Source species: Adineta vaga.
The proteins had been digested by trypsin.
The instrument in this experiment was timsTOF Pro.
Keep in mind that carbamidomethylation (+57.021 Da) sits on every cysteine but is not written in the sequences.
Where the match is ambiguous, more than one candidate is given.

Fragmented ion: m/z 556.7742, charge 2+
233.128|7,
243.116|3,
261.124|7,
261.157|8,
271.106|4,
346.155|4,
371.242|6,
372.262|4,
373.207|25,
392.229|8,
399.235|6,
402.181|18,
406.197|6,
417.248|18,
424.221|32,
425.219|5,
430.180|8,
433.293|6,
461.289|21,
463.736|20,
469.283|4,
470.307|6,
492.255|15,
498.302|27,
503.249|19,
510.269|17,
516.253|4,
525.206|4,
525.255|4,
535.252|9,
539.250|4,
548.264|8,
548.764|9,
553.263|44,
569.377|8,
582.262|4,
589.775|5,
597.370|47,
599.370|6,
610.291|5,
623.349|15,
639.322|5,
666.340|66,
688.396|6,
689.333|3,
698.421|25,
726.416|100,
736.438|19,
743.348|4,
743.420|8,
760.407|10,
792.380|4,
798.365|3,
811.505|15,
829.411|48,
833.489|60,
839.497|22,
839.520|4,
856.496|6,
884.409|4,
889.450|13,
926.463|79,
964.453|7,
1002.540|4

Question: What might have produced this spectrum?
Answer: WPYIEYGGK (very strong)

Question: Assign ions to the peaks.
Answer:
- y3+, 261.157
- YIE internal, 406.197
- y4+, 424.221
- y8++, 463.736
- PYIE internal, 503.249
- y5-H2O+, 535.252
- prec-NH3++, 548.264
- prec-NH3++ M+1, 548.764
- y5+, 553.263
- b5+, 689.333
- y7+, 829.411
- y8+, 926.463

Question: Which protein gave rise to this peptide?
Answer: Lysosomal Pro-X carboxypeptidase (XAT740_LOCUS22542, A0A814UZ21, Adineta ricciae), residues 402 to 410; number of other genes with the same peptide: 7.

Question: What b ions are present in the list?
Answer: b5.